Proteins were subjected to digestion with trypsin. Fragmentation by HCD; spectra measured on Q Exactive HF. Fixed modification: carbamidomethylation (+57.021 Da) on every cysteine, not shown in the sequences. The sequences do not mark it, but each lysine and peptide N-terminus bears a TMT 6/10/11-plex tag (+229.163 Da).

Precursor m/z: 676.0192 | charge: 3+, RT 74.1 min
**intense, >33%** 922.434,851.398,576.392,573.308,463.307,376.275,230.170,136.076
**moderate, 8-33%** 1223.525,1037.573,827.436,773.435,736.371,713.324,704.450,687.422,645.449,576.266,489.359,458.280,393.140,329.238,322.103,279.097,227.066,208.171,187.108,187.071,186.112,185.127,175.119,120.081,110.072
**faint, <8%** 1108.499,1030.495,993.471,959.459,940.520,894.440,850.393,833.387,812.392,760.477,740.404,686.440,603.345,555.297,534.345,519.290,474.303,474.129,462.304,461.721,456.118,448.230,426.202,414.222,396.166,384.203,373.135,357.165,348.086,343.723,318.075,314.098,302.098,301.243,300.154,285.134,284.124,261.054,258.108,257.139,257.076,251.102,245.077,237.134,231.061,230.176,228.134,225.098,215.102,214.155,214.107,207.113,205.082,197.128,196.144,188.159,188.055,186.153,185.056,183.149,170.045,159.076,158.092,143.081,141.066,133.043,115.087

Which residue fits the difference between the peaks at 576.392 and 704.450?
A residue mass of 128.059, that of glutamine (Q), matches the observed gap of 128.058.

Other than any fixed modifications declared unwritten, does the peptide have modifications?
No, none to report.

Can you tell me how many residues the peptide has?
Residues: 14.

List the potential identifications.
VEDYDAADDVQLSK [almost certain]

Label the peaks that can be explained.
376.275 y1, 463.307 y2, 576.392 y3, 704.450 y4, 329.238 b1, 458.280 b2, 573.308 b3, 736.371 b4, 851.398 b5, 922.434 b6, 993.471 b7, 1108.499 b8, 1223.525 b9, 686.440 y4-H2O, 687.422 y4-NH3, 343.723 y4-H2O++, 555.297 b3-H2O, 833.387 b5-H2O, 301.243 a1, 894.440 a6, 115.087 int AA-CO, 143.081 int AA, 159.076 int DA-CO, 187.071 int DA, 187.108 int DV-CO, 215.102 int DV, 227.066 int ED-H2O, 228.134 int VQ, 231.061 int DD, 245.077 int ED, 251.102 int DY-CO, 258.108 int DAA, 279.097 int DY, 302.098 int ADD, 373.135 int DAAD, 136.076 imm Y, 230.170 tag ion